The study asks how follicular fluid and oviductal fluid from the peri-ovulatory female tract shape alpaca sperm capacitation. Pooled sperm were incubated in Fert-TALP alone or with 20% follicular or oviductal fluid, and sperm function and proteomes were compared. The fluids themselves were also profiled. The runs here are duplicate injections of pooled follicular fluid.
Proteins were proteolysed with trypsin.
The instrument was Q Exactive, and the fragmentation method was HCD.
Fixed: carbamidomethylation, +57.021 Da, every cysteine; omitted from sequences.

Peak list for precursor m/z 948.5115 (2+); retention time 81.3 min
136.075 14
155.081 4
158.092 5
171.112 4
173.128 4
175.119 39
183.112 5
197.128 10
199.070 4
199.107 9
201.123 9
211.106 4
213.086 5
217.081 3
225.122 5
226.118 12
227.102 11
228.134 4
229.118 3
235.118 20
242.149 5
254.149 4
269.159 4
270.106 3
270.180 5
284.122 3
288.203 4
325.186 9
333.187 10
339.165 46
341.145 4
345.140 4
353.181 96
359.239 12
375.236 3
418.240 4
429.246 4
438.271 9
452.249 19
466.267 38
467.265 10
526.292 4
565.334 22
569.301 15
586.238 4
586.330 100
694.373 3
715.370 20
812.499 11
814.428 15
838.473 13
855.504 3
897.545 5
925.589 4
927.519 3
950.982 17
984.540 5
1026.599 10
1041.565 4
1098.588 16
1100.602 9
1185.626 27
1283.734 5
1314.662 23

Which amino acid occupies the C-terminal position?
Residue: arginine (R).

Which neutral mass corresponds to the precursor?
1895.008 Da, from (m/z − 1.00728) × 2.

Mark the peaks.
158.09 y1-NH3; 175.12 y1; 211.11 b2-NH3; 228.13 b2; 270.18 internal GLV; 284.12 internal Q(+0.98)PG; 288.20 y2; 339.17 b3-NH3; 341.15 internal Q(+0.98)PGG; 345.14 internal ETGG; 375.24 y3; 452.25 b4-NH3; 569.30 y6-NH3; 586.33 y6; 715.37 y7; 927.52 y9; 984.54 y10; 1041.57 y11; 1098.59 y12

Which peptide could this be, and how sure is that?
#1 QVQLVETGGGLVQ(+0.98)PGGSLR: very strong